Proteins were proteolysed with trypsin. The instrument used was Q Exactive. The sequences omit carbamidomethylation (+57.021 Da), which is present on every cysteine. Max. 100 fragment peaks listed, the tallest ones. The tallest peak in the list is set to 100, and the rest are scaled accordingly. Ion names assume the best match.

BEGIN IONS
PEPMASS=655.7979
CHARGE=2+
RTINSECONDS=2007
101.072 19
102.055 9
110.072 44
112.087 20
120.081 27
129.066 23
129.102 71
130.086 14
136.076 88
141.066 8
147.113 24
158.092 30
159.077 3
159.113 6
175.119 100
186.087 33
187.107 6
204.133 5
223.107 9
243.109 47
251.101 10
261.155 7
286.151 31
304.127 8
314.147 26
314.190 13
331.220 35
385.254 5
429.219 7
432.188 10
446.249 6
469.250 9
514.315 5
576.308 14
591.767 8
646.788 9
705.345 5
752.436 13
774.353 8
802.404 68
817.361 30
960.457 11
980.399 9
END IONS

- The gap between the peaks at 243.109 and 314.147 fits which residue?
  The gap equals 71.038 and corresponds to alanine (A), which has a residue mass of 71.037.

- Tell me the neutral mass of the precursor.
  1309.581 Da, the result of (m/z minus 1.00728) times 2.

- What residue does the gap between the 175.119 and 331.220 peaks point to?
  Peak-to-peak difference 156.101; matches arginine (R), residue mass 156.101.

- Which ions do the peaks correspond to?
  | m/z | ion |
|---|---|
| 101.072 | a2 |
| 112.087 | immonium R-NH3 |
| 129.066 | b2 |
| 136.076 | immonium Y |
| 158.092 | y1-NH3 |
| 175.119 | y1 |
| 186.087 | int(AN) |
| 223.107 | int(YS-CO) |
| 243.109 | b3 |
| 251.101 | int(YS) |
| 286.151 | a4 |
| 314.147 | b4 |
| 314.190 | y2-NH3 |
| 331.220 | y2 |
| 429.219 | y3-NH3 |
| 446.249 | y3 |
| 591.767 | y9^2 |
| 646.788 | precursor-H2O^2 |
| 817.361 | y6-NH3 |

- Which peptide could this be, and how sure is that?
  GANAYSWDDRR (high, 99%)

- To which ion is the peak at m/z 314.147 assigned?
  The signal at m/z 314.147 corresponds to b4, namely the first 4 residues (GANA), charge 1+.

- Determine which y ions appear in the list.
  y1, y2, y3 and y9.